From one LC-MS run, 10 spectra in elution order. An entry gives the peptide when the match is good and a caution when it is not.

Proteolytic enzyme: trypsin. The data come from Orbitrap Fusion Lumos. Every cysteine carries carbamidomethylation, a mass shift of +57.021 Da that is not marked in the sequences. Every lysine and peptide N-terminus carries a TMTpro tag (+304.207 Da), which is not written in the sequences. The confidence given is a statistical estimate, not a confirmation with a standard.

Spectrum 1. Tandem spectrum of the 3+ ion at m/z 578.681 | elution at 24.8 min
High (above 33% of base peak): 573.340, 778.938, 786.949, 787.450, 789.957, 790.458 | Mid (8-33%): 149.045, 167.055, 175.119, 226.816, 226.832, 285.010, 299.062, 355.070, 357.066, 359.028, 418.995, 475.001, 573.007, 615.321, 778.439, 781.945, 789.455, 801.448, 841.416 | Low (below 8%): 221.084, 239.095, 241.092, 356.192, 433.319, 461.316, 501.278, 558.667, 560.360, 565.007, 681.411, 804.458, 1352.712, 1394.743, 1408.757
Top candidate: RKPENQPTR
Estimated confidence: 0.90
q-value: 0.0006 | Precursor neutral mass: 1733.021 Da
What each peak is:
mz,ion
175.12,y1
501.28,y4
615.32,y5
841.42,y7
461.32,b1
560.36,b4 2+
681.41,b6 2+
356.19,y3-NH3
433.32,a1
573.01,prec-NH3 3+
573.34,prec-NH3 3+ iso1

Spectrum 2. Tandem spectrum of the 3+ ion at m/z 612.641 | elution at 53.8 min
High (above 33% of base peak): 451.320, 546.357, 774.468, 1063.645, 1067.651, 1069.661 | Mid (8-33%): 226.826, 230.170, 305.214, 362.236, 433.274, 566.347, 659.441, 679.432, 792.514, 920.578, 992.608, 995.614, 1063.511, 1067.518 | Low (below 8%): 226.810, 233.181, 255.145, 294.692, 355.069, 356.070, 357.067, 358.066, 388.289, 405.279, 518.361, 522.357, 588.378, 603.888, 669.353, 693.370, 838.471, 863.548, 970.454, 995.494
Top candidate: SYNWDM(ox)MHK
Estimated confidence: 0.50
Not ruled out: SYNWDMM(ox)HK, probability 0.40
Localization is not certain.
Precursor neutral mass: 1834.901 Da
What each peak is for the first candidate:
mz,ion
451.32,y1
588.38,y2
294.69,y2 2+
669.35,b3
970.45,b5
305.21,whole tag

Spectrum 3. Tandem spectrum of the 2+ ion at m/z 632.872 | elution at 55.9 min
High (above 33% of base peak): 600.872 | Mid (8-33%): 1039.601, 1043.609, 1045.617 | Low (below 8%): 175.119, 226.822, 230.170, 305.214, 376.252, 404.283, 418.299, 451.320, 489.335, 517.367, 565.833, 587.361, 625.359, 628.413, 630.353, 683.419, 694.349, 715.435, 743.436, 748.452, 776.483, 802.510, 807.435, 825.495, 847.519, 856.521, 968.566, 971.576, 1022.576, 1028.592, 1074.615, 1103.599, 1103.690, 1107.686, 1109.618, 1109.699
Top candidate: AGGM(ox)GLILGR
Estimated confidence: 0.85
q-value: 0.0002 | Precursor neutral mass: 1263.729 Da
What each peak is:
mz,ion
175.12,y1
628.41,y6
376.25,b1
694.35,b5
807.44,b6
825.50,y9-CH4SO
630.35,b5-CH4SO
743.44,b6-CH4SO
856.52,b7-CH4SO
600.87,prec-CH4SO 2+
305.21,whole tag

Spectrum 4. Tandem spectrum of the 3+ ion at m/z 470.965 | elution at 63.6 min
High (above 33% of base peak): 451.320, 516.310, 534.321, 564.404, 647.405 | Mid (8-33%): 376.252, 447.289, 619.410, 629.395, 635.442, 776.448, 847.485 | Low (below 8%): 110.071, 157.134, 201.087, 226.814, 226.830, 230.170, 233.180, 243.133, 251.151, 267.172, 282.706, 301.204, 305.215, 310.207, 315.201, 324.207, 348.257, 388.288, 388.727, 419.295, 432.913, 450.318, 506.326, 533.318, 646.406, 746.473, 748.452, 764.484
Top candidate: AASIEALK
Estimated confidence: 0.99
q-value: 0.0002 | Precursor neutral mass: 1409.873 Da
What each peak is:
mz,ion
451.32,y1
564.40,y2
282.71,y2 2+
635.44,y3
764.48,y4
376.25,b1
447.29,b2
534.32,b3
647.41,b4
776.45,b5
847.49,b6
746.47,y4-H2O
516.31,b3-H2O
629.40,b4-H2O
348.26,a1
419.30,a2
506.33,a3
619.41,a4
748.45,a5
201.09,int EA
243.13,int IE
305.22,whole tag

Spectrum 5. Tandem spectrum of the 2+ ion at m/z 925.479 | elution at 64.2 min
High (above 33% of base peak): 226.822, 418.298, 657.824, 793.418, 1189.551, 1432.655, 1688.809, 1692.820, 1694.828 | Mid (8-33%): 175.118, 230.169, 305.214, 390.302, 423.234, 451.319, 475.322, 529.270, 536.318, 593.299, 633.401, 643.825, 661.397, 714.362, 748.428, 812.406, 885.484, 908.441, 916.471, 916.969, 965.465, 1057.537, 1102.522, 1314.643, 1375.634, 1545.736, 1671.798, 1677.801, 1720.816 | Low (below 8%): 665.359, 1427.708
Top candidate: LGWSHGDQEIFTR
Estimated confidence: 0.99
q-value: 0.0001 | Precursor neutral mass: 1848.943 Da
What each peak is:
mz,ion
175.12,y1
423.23,y3
536.32,y4
665.36,y5
793.42,y6
908.44,y7
965.47,y8
1102.52,y9
1189.55,y10
1375.63,y11
1432.66,y12
418.30,b1
475.32,b2
661.40,b3
748.43,b4
885.48,b5
1057.54,b7
529.27,b7 2+
593.30,b8 2+
1314.64,b9
657.82,b9 2+
1427.71,b10
714.36,b10 2+
390.30,a1
633.40,a3
916.47,prec-H2O 2+
916.97,prec-NH3 2+
305.21,whole tag

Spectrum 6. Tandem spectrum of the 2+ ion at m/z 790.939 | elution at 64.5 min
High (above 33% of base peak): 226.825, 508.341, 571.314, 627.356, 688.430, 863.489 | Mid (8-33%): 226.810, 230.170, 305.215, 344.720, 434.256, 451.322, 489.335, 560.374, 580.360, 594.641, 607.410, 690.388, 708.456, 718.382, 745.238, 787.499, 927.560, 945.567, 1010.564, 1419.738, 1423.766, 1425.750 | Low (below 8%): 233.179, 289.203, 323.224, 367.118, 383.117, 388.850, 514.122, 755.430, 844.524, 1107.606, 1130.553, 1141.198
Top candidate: EHFPWEK
Estimated confidence: 0.95
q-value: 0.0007 | Precursor neutral mass: 1579.863 Da
What each peak is:
mz,ion
451.32,y1
580.36,y2
863.49,y4
1010.56,y5
434.26,b1
571.31,b2
718.38,b3
1130.55,b6
690.39,a3
305.22,whole tag

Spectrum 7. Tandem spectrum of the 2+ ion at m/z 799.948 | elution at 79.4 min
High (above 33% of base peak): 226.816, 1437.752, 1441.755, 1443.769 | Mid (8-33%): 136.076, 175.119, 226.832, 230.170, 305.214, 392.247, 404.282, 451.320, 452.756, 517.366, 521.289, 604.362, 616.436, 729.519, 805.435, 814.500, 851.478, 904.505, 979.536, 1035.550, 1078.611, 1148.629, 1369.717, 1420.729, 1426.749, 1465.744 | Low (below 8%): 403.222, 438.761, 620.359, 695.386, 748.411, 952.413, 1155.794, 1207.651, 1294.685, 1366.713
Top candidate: SEVQGVMLYLR
Estimated confidence: 0.99
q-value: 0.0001 | Precursor neutral mass: 1597.881 Da
What each peak is:
mz,ion
175.12,y1
695.39,y5
851.48,y7
979.54,y8
1078.61,y9
1207.65,y10
392.25,b1
521.29,b2
620.36,b3
748.41,b4
805.44,b5
904.51,b6
1035.55,b7
1148.63,b8
1294.69,b9-NH3
136.08,imm(Y)
305.21,whole tag

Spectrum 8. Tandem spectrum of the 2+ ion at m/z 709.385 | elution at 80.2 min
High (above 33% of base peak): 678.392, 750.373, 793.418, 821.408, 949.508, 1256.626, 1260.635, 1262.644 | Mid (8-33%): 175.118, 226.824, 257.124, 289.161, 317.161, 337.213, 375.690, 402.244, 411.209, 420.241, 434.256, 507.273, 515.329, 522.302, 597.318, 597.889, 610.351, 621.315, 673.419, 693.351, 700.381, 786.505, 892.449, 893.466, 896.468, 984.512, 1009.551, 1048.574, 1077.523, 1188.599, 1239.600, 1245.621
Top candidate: EYLGELFSR
Estimated confidence: 0.99
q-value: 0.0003 | Precursor neutral mass: 1416.755 Da
What each peak is:
mz,ion
175.12,y1
522.30,y4
984.51,y8
434.26,b1
597.32,b2
896.47,b5
1009.55,b6
700.38,prec-H2O 2+

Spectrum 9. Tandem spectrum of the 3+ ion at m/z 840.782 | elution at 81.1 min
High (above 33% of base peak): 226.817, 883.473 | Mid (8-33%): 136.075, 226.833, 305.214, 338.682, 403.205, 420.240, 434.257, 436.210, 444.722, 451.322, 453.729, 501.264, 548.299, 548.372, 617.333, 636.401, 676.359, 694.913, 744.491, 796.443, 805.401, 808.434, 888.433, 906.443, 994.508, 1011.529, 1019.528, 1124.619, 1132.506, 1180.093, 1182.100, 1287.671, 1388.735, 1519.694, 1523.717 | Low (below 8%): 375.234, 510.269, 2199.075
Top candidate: DQQETLLTYLQSGNLHSLR
Estimated confidence: 0.99
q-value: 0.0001 | Precursor neutral mass: 2519.324 Da
What each peak is:
mz,ion
375.23,y3
796.44,y7
883.47,y8
1011.53,y9
1124.62,y10
1287.67,y11
1388.74,y12
420.24,b1
548.30,b2
676.36,b3
805.40,b4
906.44,b5
1019.53,b6
994.51,y9-NH3
888.43,b5-H2O
136.08,imm(Y)
305.21,whole tag

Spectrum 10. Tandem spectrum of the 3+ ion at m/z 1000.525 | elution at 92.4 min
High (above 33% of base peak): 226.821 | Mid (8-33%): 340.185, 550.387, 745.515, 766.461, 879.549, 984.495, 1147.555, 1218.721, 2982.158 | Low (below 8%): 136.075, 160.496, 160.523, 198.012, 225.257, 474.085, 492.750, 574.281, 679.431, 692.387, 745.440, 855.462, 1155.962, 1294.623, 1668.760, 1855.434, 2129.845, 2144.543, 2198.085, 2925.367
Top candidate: VSGGSYEYFEGMGLPELISEVK
Estimated confidence: 0.99
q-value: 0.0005 | Precursor neutral mass: 2998.553 Da
What each peak is:
mz,ion
550.39,y2
679.43,y3
766.46,y4
879.55,y5
1218.72,y8
692.39,b5
984.50,b7
1147.56,b8
1294.62,b9
1668.76,b13
340.19,int LPE
136.08,imm(Y)